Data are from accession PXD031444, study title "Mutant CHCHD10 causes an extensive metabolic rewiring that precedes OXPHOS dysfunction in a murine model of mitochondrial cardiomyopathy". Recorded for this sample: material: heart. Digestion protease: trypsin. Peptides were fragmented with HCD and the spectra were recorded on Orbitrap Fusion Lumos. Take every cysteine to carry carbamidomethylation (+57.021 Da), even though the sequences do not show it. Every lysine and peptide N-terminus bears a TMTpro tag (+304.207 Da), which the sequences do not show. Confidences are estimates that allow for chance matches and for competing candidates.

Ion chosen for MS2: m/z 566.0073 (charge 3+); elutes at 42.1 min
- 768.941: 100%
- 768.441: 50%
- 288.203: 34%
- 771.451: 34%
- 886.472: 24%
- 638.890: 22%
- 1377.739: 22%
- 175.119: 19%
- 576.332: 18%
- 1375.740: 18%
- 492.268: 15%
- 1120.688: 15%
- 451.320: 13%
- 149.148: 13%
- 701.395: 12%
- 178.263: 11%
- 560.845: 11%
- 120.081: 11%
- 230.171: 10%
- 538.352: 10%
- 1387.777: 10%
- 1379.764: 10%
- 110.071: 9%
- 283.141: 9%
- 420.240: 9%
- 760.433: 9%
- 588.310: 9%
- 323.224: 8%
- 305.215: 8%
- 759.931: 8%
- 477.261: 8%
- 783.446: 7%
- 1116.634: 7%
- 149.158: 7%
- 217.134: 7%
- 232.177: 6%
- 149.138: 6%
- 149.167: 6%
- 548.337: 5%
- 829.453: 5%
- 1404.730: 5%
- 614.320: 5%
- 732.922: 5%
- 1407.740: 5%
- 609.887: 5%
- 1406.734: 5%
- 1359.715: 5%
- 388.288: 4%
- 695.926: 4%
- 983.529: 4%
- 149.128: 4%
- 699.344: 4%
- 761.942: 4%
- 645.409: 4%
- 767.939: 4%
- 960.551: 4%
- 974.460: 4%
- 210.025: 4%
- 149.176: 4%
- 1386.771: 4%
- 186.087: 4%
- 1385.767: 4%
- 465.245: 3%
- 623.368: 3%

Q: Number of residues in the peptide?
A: The peptide has 10 residues.

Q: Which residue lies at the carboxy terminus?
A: R = arginine.

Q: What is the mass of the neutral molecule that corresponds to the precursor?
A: Applying (m/z − 1.00728) × 3 yields 1695.000 Da.

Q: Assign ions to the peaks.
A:
mz,ion
175.119,y1
1120.688,y7
560.845,y7 2+
638.890,y9 2+
420.240,b1
477.261,b2
576.332,b3
609.887,b6 2+
645.409,b7 2+
695.926,b8 2+
548.337,a3
305.215,whole tag

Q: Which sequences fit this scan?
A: DGVPLKATMR
Probability: 99%

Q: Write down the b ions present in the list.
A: b1, b2, b3, b6, b7 and b8.